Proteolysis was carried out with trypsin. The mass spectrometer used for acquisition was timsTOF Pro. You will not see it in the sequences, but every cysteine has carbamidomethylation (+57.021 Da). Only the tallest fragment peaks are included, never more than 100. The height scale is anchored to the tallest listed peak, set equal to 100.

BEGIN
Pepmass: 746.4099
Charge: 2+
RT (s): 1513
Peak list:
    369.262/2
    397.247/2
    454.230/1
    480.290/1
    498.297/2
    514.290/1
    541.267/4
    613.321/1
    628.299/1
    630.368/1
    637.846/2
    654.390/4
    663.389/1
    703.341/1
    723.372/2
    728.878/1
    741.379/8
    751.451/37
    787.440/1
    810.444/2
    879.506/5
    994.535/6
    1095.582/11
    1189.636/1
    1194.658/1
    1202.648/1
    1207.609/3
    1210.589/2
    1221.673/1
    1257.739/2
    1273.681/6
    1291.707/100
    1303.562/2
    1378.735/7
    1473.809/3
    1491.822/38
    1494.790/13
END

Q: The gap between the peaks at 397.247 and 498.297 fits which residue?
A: Subtraction gives 101.050, which matches the residue mass of threonine (T) (101.048).

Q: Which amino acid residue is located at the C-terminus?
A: Residue: arginine (R).

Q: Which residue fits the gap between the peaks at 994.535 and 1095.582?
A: The observed gap, 101.047, agrees with the residue mass of threonine (T), 101.048.

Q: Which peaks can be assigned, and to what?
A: 654.39 is y6; 751.45 is y7; 879.51 is y8; 994.54 is y9; 1095.58 is y10; 1194.66 is y11; 1291.71 is y12; 1378.74 is y13; 397.25 is b4; 498.30 is b5; 613.32 is b6; 741.38 is b7; 1273.68 is y12-H2O; 637.85 is y12-NH3++; 723.37 is b7-H2O; 1202.65 is b12-H2O; 1491.82 is prec; 541.27 is int PVTDQ

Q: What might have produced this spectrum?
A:
  LSPVTDQPPVSVPR (very high)